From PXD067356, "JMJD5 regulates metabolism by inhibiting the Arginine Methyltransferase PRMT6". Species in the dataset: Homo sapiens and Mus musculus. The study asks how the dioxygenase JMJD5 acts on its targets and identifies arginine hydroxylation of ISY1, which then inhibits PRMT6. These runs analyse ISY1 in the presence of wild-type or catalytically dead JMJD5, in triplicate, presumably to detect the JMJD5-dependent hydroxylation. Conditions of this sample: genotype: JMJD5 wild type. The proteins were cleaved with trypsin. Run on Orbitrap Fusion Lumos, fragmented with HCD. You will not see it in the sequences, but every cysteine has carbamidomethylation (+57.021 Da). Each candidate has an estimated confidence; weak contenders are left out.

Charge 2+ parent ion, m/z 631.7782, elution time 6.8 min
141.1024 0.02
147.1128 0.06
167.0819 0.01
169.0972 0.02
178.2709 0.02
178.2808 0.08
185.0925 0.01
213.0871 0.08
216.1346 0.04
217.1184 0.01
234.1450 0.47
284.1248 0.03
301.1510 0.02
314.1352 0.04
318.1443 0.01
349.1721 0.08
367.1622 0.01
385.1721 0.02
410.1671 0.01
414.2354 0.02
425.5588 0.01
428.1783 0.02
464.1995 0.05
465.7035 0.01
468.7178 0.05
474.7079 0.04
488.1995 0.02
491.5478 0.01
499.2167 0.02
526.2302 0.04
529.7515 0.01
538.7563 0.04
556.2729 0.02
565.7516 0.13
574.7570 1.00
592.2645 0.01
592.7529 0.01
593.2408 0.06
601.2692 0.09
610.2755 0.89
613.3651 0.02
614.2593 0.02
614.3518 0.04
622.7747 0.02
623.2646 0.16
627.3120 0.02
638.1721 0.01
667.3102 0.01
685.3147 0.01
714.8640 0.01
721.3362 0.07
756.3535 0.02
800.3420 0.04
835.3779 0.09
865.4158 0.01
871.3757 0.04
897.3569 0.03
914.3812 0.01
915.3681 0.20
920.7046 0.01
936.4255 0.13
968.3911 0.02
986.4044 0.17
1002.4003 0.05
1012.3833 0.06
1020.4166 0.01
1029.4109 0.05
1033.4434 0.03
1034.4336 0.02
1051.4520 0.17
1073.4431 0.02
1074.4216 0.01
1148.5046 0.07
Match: [Carbamyl]-APDTNKEDDSK
Reliability: 0.90
Could also be: none found
Formula: C49H79N15O24 | Precursor mass error: -0.3 ppm | Species: Homo sapiens | Precursor neutral mass: 1261.542 Da | Stretches of unproven order: none
Explained peaks: y1 at 147.1128; int(PD-28) at 185.0925; int(PD) at 213.0871; y2-18 at 216.1346; y2-17 at 217.1184; y2 at 234.1450; int(PDT) at 314.1352; y3 at 349.1721; b4-18 at 410.1671; b4 at 428.1783; y4 at 464.1995; y8(2+) at 468.7178; int(KEDD) at 488.1995; y9(2+) at 526.2302; int(PDTNK) at 556.2729; y10-18(2+) at 565.7516; y10(2+) at 574.7570; y5 at 593.2408; precursor-18(2+) at 622.7747; precursor-17(2+) at 623.2646; int(PDTNKE) at 685.3147; y6 at 721.3362; y7 at 835.3779; b8-17 at 897.3569; b8 at 914.3812; y8 at 936.4255; b9-17 at 1012.3833; b9 at 1029.4109; y9-18 at 1033.4434; y9-17 at 1034.4336; y9 at 1051.4520; y10 at 1148.5046